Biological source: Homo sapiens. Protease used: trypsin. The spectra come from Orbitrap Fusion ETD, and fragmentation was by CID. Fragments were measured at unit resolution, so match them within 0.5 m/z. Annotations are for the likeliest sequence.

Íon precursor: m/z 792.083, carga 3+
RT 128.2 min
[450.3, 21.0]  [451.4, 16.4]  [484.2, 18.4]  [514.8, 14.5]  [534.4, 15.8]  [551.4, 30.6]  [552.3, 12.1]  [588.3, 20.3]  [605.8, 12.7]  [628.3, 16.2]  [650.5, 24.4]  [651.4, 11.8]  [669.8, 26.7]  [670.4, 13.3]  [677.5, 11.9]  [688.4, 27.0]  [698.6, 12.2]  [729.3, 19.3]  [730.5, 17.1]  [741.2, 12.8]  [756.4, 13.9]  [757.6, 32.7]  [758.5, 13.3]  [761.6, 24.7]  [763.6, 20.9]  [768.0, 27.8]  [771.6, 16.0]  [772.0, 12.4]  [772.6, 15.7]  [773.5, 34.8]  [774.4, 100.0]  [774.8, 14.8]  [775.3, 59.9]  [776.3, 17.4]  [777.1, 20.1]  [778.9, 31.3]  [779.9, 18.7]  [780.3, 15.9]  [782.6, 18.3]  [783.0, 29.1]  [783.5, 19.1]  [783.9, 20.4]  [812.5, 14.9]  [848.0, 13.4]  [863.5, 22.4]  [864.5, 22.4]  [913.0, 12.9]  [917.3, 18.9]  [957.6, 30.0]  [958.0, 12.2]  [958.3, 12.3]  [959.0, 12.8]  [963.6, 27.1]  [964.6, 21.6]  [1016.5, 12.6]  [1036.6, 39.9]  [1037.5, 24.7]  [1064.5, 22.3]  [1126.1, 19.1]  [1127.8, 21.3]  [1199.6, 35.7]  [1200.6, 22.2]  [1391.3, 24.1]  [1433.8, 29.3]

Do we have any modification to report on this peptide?
Yes. Modification(s): an iTRAQ 8-plex tag on K5.

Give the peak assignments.
450.3 (y4); 551.4 (y5); 650.5 (y6); 763.6 (y7); 864.5 (y8); 1036.6 (y10); 1199.6 (y11); 957.6 (b5); 514.8 (b6++); 588.3 (b7++); 698.6 (b9++); 552.3 (y5 13C); 651.4 (y6 13C); 1037.5 (y10 13C); 1200.6 (y11 13C)

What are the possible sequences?
FTEFK(+304.21)AFYGDTLVTGFAR - 0.99